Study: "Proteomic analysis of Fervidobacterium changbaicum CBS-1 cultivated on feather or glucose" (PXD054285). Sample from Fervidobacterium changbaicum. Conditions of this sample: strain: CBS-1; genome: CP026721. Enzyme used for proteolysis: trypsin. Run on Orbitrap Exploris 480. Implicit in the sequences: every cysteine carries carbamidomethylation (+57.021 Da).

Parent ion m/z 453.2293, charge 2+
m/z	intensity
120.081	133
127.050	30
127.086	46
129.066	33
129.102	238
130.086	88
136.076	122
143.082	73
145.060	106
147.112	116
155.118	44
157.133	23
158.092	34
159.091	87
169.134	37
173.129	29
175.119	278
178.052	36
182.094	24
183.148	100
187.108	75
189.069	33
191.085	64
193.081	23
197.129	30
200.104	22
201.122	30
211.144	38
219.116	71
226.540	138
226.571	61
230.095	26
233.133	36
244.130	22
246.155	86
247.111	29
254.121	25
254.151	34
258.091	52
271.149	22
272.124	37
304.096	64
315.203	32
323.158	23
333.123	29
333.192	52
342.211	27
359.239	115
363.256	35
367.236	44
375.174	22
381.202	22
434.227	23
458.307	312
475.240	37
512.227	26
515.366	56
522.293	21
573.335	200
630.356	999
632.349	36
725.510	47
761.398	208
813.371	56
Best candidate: GSMGDVLAR, 99%
Mods: none | Explained intensity: 51% | Bonds covered: 7 of 8 | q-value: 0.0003 | Specificity: one end was not made by the enzyme
Ion assignments:
120.081	133	?
127.050	30	b2-H2O
127.086	46	?
129.066	33	?
129.102	238	?
130.086	88	?
136.076	122	?
143.082	73	?
145.060	106	b2
147.112	116	?
155.118	44	?
157.133	23	?
158.092	34	y1-NH3
159.091	87	?
169.134	37	?
173.129	29	?
175.119	278	y1
178.052	36	?
182.094	24	?
183.148	100	?
187.108	75	?
189.069	33	MG internal
191.085	64	?
193.081	23	?
197.129	30	?
200.104	22	?
201.122	30	?
211.144	38	?
219.116	71	?
226.540	138	?
226.571	61	?
230.095	26	?
233.133	36	?
244.130	22	?
246.155	86	y2
247.111	29	?
254.121	25	?
254.151	34	?
258.091	52	b3-H2O
271.149	22	?
272.124	37	GDV internal
304.096	64	MGD internal
315.203	32	?
323.158	23	?
333.123	29	b4
333.192	52	?
342.211	27	y3-NH3
359.239	115	y3
363.256	35	?
367.236	44	?
375.174	22	?
381.202	22	y7++
434.227	23	?
458.307	312	y4
475.240	37	?
512.227	26	?
515.366	56	?
522.293	21	?
573.335	200	y5
630.356	999	y6
632.349	36	?
725.510	47	?
761.398	208	y7
813.371	56	?